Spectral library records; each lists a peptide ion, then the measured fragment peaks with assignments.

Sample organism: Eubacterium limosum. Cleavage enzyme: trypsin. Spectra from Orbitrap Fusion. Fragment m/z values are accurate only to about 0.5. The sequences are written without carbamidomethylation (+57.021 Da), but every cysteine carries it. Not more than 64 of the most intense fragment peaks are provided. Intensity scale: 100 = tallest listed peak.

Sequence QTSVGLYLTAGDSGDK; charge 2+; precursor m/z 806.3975
399.36  3.9
447.86  2.4
456.26  3.2 [b5-NH3]
471.29  2.3
569.18  4.9 [b6-NH3]
578.15  3.9 [y6]
615.93  5.3
618.45  2.4
627.51  100.0
628.50  7.8
649.30  4.1 [y7]
670.24  2.4
688.91  3.6
716.44  5.7
730.78  3.9
732.34  5.3
735.79  4.9
736.67  3.9
742.68  3.6
743.73  8.6
745.00  2.4
750.33  11.6 [y8]
751.26  3.5 [y8 13C]
753.99  9.2
757.52  3.8
763.71  3.8
764.84  5.8
765.91  2.4
766.98  2.3
771.02  27.2
771.96  10.1
774.02  4.0
774.88  4.8
775.87  5.1
779.93  7.2
782.18  7.1
784.26  3.8
785.46  5.0
787.97  5.1
789.06  9.8
791.51  2.5
793.06  3.6
794.70  7.1
796.53  3.0
797.46  26.2 [p-H2O^2]
798.26  2.3
798.93  2.3
800.29  4.5
826.61  2.3
862.48  3.8 [b8]
863.39  9.3 [y9]
921.57  2.6
935.65  2.6
942.25  2.5
994.31  3.7
1021.27  3.2
1026.38  8.5 [y10]
1027.45  5.4 [y10 13C]
1087.86  2.3
1139.44  4.6 [y11]
1154.38  3.5
1196.60  4.4 [y12]
1197.49  5.0
1383.70  3.6
Posterior probability: 99%

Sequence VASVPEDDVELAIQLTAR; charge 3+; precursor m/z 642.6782
246.19  38.5 [y2]
311.13  5.9
339.17  6.8 [b4-H2O]
347.20  30.6 [y3]
351.31  11.6 [y6^2]
357.07  9.7 [b4]
442.56  5.4
443.38  6.4
460.18  50.2 [y4]
461.23  10.1 [y4 13C]
521.08  9.6 [b10^2]
577.99  42.2 [b11^2]
588.35  37.0 [y5]
589.35  12.2 [y5 13C]
595.27  5.5
604.61  15.1
606.25  6.0
607.53  24.9
611.20  5.9
612.47  6.7
613.46  80.6 [b12^2]
614.24  7.8
615.39  6.7
616.38  7.2
621.05  5.5
624.02  28.6
625.36  26.0
627.49  6.0
630.73  26.0
633.22  15.8
634.07  9.9
636.65  6.3 [p-H2O^3]
657.41  6.3
669.93  72.6 [b13^2]
680.31  8.6 [b7-H2O]
680.95  8.4
701.39  31.9 [y6]
702.43  9.0 [y6 13C]
724.72  6.4
734.13  9.0 [b14^2]
772.62  7.6
773.38  7.2
776.48  12.8 [y14-H2O^2]
785.17  23.4
785.97  38.1
790.64  85.1 [b15^2]
791.46  8.7
806.12  5.9
818.52  9.0
827.16  6.6
832.10  17.5 [b16-H2O^2]
840.78  100.0 [b16^2]
841.45  72.4
842.38  10.4
867.74  10.4
869.48  6.5 [y16-H2O^2]
876.99  18.9
878.27  9.4 [y16^2]
879.01  31.7
879.93  6.5
889.55  6.1
1041.53  8.3 [b10]
1154.53  7.7 [b11]
1225.42  10.3
Posterior probability: 99%

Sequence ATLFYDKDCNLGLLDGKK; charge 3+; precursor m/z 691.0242
268.21  10.1 [b3-H2O]
332.28  7.0 [y3]
405.23  4.3
428.23  5.0
447.21  4.1 [y4]
559.47  18.9 [y10^2]
560.36  14.9
569.43  3.0
578.25  3.6 [b5-H2O]
596.06  11.7 [y15^3 or b5]
606.39  3.0
614.96  5.8 [b10^2]
616.91  3.8 [y11^2]
627.02  3.1
628.19  4.6
633.93  67.8 [y16^3]
638.09  4.1
649.49  5.6
655.61  17.7
656.37  11.6
657.47  4.5
662.90  5.0
664.70  9.2
665.43  3.4
667.43  13.9 [y17^3]
668.24  3.5
669.46  4.5
670.62  11.8
671.56  12.6 [b11^2]
673.40  11.3 [y6]
674.40  3.7 [y6 13C]
679.42  14.4
681.05  12.4 [y12^2]
682.00  7.0
685.06  8.8 [p-H2O^3]
711.23  3.0 [b6]
712.35  3.7 [y7-H2O]
729.64  5.5
730.46  45.7 [y7]
731.44  15.0 [y7 13C]
738.63  23.0 [y13^2]
747.72  5.6
756.60  3.6 [b13^2]
811.18  12.1
812.01  6.4
820.13  77.3 [y14^2]
821.08  19.4
822.06  15.8
822.96  3.4
843.54  5.4 [y8]
870.25  3.8
884.73  15.5
885.47  9.7
893.67  100.0 [y15^2]
894.44  17.0
895.23  4.0
941.30  7.1
942.05  6.2
950.18  64.8 [y16^2]
951.00  14.8
954.43  9.8 [b8]
955.51  3.8 [b8 13C]
972.16  5.4
1228.57  6.2 [b10]
Posterior probability: 99%